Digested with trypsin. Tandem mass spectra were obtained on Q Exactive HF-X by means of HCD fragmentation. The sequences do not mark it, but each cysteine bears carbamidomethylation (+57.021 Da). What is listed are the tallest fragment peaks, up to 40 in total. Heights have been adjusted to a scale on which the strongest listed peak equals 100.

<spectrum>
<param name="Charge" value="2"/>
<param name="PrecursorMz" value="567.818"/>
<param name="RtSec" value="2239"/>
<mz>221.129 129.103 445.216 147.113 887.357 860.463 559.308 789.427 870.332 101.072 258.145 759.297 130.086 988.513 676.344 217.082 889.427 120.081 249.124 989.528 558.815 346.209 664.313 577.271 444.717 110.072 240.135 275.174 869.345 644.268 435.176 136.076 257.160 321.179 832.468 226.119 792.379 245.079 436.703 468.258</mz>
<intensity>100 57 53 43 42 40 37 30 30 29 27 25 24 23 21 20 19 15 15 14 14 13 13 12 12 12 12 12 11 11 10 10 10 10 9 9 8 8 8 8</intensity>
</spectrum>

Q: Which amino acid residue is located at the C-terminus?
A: That is lysine (K).

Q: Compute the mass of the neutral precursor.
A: From (m/z − 1.00728) × 2 we get 1133.621 Da.

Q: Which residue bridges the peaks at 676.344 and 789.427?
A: Gap 113.083: leucine or isoleucine (L/I), residue mass 113.084.

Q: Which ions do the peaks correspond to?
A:
| m/z | ion |
|---|---|
| 147.113 | y1 |
| 275.174 | y2 |
| 346.209 | y3 |
| 577.271 | b4 |
| 676.344 | b5 |
| 789.427 | b6 |
| 860.463 | b7 |
| 988.513 | b8 |
| 129.103 | y1-H2O |
| 130.086 | y1-NH3 |
| 257.160 | y2-H2O |
| 258.145 | y2-NH3 |
| 101.072 | a1 |
| 832.468 | a7 |
| 558.815 | p-H2O 2+ |
| 559.308 | p-NH3 2+ |
| 136.076 | imm(Y) |

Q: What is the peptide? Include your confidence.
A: QRYEVLAQK
Est. probability: 99%
Looks chimeric with: TFQDCYSSK/2 at m/z 568.24, with b2 249.124, y3 321.179, y5 644.268, y6 759.297, y7 887.357